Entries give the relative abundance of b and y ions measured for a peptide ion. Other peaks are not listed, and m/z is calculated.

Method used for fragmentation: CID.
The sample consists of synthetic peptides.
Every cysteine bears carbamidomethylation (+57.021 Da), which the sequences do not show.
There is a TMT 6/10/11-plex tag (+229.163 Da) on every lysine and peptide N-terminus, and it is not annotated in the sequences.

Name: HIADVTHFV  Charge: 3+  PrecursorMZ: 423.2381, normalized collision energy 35
184.118 2 b1^2
240.660 26 b2^2
265.155 33 y2
276.179 60 b3^2
301.668 4 y5^2
333.692 41 b4^2
359.182 3 y6^2
367.229 100 b1
383.226 14 b5^2
394.701 20 y7^2
402.214 13 y3
433.750 3 b6^2
451.243 8 y8^2
480.313 35 b2
502.280 65 b7^2
503.261 29 y4
551.350 4 b3
575.814 13 b8^2
602.330 18 y5
666.377 9 b4
717.357 70 y6
765.446 3 b5
788.394 21 y7
866.493 10 b6

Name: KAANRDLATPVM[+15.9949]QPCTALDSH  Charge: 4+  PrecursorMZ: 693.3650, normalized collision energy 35
243.109 4 y2
358.136 2 y3
372.229 3 b6^3
450.698 13 y8^2
467.286 4 b9^3
471.220 2 y4
499.637 3 b10^3
532.659 24 b11^3
542.257 4 y5
557.840 6 b6^2
581.671 54 b12^3
587.428 21 b1
588.245 8 y10^2
614.382 2 b7^2
624.357 100 b13^3
643.305 5 y6
649.901 7 b8^2
656.708 2 b14^3
658.465 4 b2
686.305 1 y12^2
700.425 16 b9^2
710.052 4 b15^3
743.734 4 b16^3
748.951 1 b10^2
767.413 3 b17^3
798.485 43 b11^2
803.335 4 y7
805.108 3 b18^3
843.545 29 b4
872.003 35 b12^2
900.388 50 y8
936.032 36 b13^2
1028.447 2 y9
1150.616 1 b17^2
1175.482 3 y10

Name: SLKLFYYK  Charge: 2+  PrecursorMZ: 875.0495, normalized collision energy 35
317.202 12 b1
376.276 47 y1
430.286 6 b2
450.818 5 b4^2
524.352 4 b5^2
539.339 56 y2
605.884 17 b6^2
660.410 7 y6^2
687.415 14 b7^2
702.402 61 y3
716.952 35 y7^2
787.544 100 b3
849.471 54 y4
900.628 38 b4
962.555 48 y5
1047.697 46 b5
1210.760 56 b6
1319.813 32 y6
1373.823 34 b7
1432.897 16 y7

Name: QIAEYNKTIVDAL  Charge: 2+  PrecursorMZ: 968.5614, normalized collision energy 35
358.229 7 b1
417.234 2 y4
471.313 6 b2
530.318 1 y5
542.350 5 b3
631.366 18 y6
633.369 3 y9^2
653.382 12 b7^2
671.393 11 b4
697.890 3 y10^2
703.906 26 b8^2
733.409 2 y11^2
760.448 38 b9^2
789.951 3 y12^2
809.982 47 b10^2
834.456 5 b5
867.496 100 b11^2
903.014 30 b12^2
948.499 5 b6
988.624 3 y7
1102.667 4 y8
1265.730 6 y9
1305.757 10 b7
1394.773 4 y10
1465.810 5 y11
1519.888 1 b9
1578.894 5 y12
1618.957 1 b10

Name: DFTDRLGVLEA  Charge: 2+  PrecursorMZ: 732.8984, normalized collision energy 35
345.197 24 b1
432.724 11 b5^2
488.271 2 y5
489.266 2 b6^2
492.266 7 b2
517.777 10 b7^2
560.803 1 y10^2
567.311 23 b8^2
593.313 6 b3
601.356 3 y6
623.853 24 b9^2
688.375 100 b10^2
708.340 63 b4
757.457 64 y7
864.441 3 b5
872.484 5 y8
973.531 8 y9
977.525 1 b6
1034.547 3 b7
1120.600 31 y10
1133.615 5 b8
1246.699 3 b9

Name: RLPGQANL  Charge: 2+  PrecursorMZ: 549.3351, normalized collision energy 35
246.145 3 y2
327.218 10 b4^2
386.271 23 b1
391.248 26 b5^2
426.766 23 b6^2
483.788 100 b7^2
499.355 19 b2
599.315 32 y6
653.430 6 b4
712.399 10 y7
781.488 13 b5
852.525 16 b6
966.568 3 b7

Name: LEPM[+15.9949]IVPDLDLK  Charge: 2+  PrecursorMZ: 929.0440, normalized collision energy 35
343.254 18 b1
376.276 24 y1
472.297 100 b2
489.360 97 y2
569.350 3 b3
571.355 2 y8^2
604.387 11 y3
644.873 1 y9^2
693.399 6 y10^2
716.385 13 b4
717.471 74 y4
757.921 2 y11^2
829.469 32 b5
832.498 8 y5
1028.619 27 y7
1140.617 35 b8
1141.703 20 y8
1253.701 9 b9
1288.738 2 y9
1368.728 54 b10
1385.791 89 y10
1481.812 8 b11
1514.834 9 y11

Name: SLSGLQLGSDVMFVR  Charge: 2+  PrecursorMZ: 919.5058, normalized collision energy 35
274.187 1 y2
317.202 10 b1
421.256 2 y3
430.286 12 b2
517.318 18 b3
552.296 8 y4
574.340 24 b4
576.298 2 y10^2
632.840 3 y11^2
651.365 100 y5
661.350 4 y12^2
687.424 30 b5
704.866 7 y13^2
761.408 2 y14^2
766.392 4 y6
815.482 55 b6
853.424 11 y7
910.445 61 y8
928.567 15 b7
985.588 9 b8
1023.529 24 y9
1072.620 6 b9
1151.588 19 y10
1187.647 77 b10
1264.672 8 y11
1286.715 8 b11
1321.693 17 y12
1408.725 22 y13
1417.756 8 b12
1521.809 10 y14
1564.824 5 b13
1663.893 10 b14

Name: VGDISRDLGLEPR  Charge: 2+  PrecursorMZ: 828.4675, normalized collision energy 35
272.172 46 y2
329.239 3 b1
386.260 3 b2
401.214 2 y3
429.256 2 b6^2
486.769 3 b7^2
501.287 46 b3
514.298 2 y4
543.311 1 b8^2
571.320 5 y5
578.328 32 y10^2
614.371 4 b4
628.364 3 b10^2
635.841 3 y11^2
664.352 4 y12^2
684.404 96 y6
692.885 17 b11^2
701.403 3 b5
741.412 8 b12^2
799.431 20 y7
857.504 8 b6
955.532 7 y8
972.531 75 b7
1042.564 2 y9
1085.615 3 b8
1142.637 2 b9
1155.648 28 y10
1255.721 8 b10
1270.675 1 y11
1327.696 1 y12
1384.763 100 b11
1481.816 5 b12